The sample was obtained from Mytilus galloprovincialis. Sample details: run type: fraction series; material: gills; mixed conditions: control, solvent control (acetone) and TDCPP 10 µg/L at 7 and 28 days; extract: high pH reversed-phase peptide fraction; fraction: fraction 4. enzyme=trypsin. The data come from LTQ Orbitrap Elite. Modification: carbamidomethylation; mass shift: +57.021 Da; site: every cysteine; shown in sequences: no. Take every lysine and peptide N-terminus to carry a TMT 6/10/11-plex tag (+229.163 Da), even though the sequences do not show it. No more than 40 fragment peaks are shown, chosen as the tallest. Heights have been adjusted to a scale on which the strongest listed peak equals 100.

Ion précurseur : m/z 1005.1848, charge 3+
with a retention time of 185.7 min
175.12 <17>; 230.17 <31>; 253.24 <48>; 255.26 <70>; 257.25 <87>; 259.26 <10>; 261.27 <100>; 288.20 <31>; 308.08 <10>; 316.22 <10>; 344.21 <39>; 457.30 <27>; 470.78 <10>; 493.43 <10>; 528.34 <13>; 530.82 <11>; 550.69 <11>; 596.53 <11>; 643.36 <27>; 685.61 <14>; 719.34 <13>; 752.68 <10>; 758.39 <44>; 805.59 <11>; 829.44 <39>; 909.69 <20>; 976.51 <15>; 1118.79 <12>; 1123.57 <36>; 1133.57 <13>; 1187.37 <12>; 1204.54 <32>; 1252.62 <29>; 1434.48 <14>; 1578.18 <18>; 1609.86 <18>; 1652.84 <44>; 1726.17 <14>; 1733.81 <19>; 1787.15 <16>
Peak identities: 758.39 is b5 | 344.21 is b1 | 829.44 is y7 | 1123.57 is y9 | 1204.54 is b9 | 288.20 is y2 | 230.17 is intact tag | 1252.62 is y10 | 457.30 is b2 | 643.36 is b4 | 1609.86 is y11 | 175.12 is y1 | 976.51 is y8 | 528.34 is b3 | 316.22 is a1
Best candidate: NLADDTTEDSLKEFFPESVEIR - 0.99
Mods: only the fixed ones
Error: -0.3 ppm
Share of listed intensity explained: 40%
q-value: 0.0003
Protein: Nucleolin (MGAL_10B047439, A0A8B6EPX2)
Species: Mytilus galloprovincialis
Order not shown by the fragments: T6-D9, S10-L11, P16-E20